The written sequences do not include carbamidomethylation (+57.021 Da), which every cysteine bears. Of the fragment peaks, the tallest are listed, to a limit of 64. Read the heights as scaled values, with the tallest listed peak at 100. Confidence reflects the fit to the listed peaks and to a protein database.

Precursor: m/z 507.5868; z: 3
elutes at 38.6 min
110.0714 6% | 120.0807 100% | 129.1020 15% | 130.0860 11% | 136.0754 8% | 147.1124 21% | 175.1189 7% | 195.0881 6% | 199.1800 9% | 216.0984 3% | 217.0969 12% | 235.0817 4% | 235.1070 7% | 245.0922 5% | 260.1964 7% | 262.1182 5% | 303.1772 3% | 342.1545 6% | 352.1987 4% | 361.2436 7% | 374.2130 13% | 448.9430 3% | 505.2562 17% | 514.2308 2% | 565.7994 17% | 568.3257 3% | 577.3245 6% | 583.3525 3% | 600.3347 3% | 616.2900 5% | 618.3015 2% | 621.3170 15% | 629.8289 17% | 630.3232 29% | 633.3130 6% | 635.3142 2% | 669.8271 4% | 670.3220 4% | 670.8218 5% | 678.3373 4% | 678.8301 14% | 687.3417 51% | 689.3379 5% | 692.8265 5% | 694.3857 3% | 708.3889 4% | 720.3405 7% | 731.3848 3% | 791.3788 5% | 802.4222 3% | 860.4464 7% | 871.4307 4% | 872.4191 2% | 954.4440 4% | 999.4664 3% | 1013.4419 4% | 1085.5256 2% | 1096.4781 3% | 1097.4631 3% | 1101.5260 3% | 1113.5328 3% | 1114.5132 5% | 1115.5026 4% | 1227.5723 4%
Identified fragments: 120.0807 is immonium F, 129.1020 is y1-H2O, 130.0860 is y1-NH3, 147.1124 is y1, 245.0922 is b2-NH3, 260.1964 is y2, 262.1182 is b2, 361.2436 is y3, 565.7994 is y9^2+, 621.3170 is y10-H2O^2+, 630.3232 is y10^2+, 678.3373 is y11-H2O^2+, 687.3417 is y11^2+, 860.4464 is y7
Best match: FNQ[Deamidated]NRPWSETIK
Probability correct: 0.90
Lower-ranked matches: FNQN[Deamidated]RPWSETIK (prob. 0.05)
Same sequence; the site is what is uncertain.
Molecular formula: C68H101N19O21; Calculated monoisotopic mass: 1519.7419 Da; Mass error: -2.2 ppm; Backbone bonds with an ion: 7 of 11

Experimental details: The analysed material came from Homo sapiens. Protease for the digest: trypsin. The fragmentation method was HCD.